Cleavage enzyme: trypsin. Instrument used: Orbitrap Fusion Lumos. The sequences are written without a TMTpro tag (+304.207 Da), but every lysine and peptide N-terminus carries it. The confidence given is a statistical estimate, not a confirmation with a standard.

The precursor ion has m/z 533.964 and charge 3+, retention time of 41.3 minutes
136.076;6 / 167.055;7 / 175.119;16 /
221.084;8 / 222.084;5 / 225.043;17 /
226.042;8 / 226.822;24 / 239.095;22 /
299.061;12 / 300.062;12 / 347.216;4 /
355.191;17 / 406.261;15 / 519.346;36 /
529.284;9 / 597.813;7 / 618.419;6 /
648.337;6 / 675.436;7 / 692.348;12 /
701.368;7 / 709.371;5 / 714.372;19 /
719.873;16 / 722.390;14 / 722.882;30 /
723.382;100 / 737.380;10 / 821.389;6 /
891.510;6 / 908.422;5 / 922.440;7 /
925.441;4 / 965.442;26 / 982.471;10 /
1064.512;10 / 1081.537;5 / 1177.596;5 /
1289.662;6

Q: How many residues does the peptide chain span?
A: The peptide has 11 residues.

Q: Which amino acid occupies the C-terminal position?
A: R (arginine).

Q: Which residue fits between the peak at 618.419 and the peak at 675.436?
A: Difference 57.017, in line with glycine (G) (residue mass 57.021).

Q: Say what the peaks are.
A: y_1+ +R at 175.119 | y_5+ at 709.371 | y_5++ at 355.191 | y_7+ +SE at 925.441 | y_8+ +G at 982.471 | y_9+ +V at 1081.537 | y_10++ +L at 597.813 | b_1+ +T at 406.261 | b_2+ +L at 519.346 | b_3+ +V at 618.419 | b_4+ +G at 675.436 | b_6+ +SE at 891.510 | y_4-NH3+ at 529.284 | y_5-NH3+ at 692.348 | y_6-NH3+ at 821.389 | y_7-NH3+ at 908.422 | y_8-NH3+ at 965.442 | y_9-NH3+ at 1064.512 | y_10-NH3+ at 1177.596 | Y immonium at 136.076

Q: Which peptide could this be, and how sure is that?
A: TLVGSEYNTRR (almost certain, 99%)